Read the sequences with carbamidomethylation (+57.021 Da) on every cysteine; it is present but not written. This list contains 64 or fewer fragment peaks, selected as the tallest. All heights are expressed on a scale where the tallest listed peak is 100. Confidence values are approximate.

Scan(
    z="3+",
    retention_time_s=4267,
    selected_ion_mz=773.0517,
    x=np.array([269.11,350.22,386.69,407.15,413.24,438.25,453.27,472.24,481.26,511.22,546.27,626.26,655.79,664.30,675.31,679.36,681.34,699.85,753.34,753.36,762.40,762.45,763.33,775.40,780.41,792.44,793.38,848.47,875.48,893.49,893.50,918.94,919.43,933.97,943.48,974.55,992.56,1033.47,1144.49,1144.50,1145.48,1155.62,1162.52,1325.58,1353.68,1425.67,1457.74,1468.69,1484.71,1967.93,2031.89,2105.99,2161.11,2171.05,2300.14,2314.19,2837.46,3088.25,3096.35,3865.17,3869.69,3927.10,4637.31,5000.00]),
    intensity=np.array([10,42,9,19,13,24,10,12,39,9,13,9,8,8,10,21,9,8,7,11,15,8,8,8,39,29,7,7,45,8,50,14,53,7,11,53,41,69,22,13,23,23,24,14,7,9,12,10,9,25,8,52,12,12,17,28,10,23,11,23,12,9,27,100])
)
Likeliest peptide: LVHMPTLTVYENFPEFHDK
Conf.: very high
Molecular formula: C108H157N25O30S; Calculated mass: 2316.1249 Da; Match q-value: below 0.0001; Observed mass: 2316.133 Da; Stretches of unproven order: L1-H3, P5-T6, F16-D18
Fragment assignments: {"546.27": "y4", "675.31": "y5", "386.69": "y6 2+", "919.43": "y7", "1033.47": "y8", "1162.52": "y9", "1325.58": "y10", "918.94": "y15 2+", "1967.93": "y16", "350.22": "b3", "481.26": "b4", "679.36": "b6", "792.44": "b7", "893.49": "b8", "992.56": "b9", "1155.62": "b10", "699.85": "b12 2+", "2171.05": "b18", "1144.50": "y9-H2O", "1145.48": "y9-NH3", "875.48": "b8-H2O", "438.25": "b8-H2O 2+", "974.55": "b9-H2O", "453.27": "a4", "269.11": "int. HM", "407.15": "int. YEN", "413.24": "int. PTLT", "626.26": "int. PEFHD"}

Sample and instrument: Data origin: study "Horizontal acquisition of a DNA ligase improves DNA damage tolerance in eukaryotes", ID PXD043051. Organism of origin: Adineta vaga. Recorded for this sample: material: whole animal soluble protein extract. Protein cleavage by trypsin. MS/MS acquired on timsTOF Pro.